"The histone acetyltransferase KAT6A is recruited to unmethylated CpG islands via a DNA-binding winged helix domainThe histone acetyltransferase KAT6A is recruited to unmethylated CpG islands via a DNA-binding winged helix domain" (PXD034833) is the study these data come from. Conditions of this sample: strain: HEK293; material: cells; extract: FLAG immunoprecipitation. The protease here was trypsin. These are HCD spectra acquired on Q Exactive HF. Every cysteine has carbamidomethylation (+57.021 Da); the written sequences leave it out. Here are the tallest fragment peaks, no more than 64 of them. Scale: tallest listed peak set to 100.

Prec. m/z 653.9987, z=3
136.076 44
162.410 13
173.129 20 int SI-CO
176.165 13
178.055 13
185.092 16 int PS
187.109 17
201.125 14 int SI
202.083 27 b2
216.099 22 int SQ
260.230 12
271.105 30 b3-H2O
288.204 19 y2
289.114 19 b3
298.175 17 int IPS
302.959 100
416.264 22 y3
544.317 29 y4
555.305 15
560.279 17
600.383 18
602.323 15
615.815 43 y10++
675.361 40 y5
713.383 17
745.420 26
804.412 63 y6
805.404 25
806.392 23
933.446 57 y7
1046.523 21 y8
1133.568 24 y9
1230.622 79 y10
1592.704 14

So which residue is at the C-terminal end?
Arginine, R.

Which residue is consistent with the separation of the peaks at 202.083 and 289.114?
The residue mass of serine (S) is 87.032, which matches the gap of 87.031.

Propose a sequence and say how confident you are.
SNSISQIPSLEEMQQLR
Match probability: 0.99

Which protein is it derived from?
TGF-beta-activated kinase 1 and MAP3K7-binding protein 2 (TAB2, Q9NYJ8), residues 580 to 596.

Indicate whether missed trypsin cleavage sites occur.
No, none.

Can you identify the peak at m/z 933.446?
The ion at m/z 933.446 is y7, corresponding to the last 7 residues (EEMQQLR), charge 1+.

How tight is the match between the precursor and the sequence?
m/z (calc) = 653.9983; error = +0.6 ppm.